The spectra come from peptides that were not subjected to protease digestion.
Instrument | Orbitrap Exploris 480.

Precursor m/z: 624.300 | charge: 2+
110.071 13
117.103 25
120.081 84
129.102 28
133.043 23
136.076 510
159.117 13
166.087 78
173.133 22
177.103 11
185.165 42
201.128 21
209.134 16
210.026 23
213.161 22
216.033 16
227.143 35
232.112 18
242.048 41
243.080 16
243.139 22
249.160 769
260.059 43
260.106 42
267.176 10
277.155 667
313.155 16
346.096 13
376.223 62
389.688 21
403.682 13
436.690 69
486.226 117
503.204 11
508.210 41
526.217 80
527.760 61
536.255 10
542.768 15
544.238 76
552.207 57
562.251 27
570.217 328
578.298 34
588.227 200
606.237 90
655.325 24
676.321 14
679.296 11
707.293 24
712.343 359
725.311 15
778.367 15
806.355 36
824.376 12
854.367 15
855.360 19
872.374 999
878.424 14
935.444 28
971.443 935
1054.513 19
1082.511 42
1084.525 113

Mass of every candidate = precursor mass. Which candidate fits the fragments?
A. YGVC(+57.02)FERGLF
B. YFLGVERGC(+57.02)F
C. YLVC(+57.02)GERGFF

C

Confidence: very high
Peak identities:
120.081,immonium F
133.043,immonium C(cam)
136.076,immonium Y
166.087,y1
185.165,internal-LV-CO
213.161,internal-LV
232.112,internal-VC(+57.02)-CO
249.160,a2
260.106,internal-VC(+57.02)
277.155,b2
313.155,y2
376.223,b3
436.690,y7++
486.226,y8++
503.204,internal-C(+57.02)GER
536.255,b4
542.768,y9++
655.325,y5
712.343,y6
854.367,y7-H2O
872.374,y7
878.424,b7
935.444,b8
971.443,y8
1054.513,a9
1082.511,b9
1084.525,y9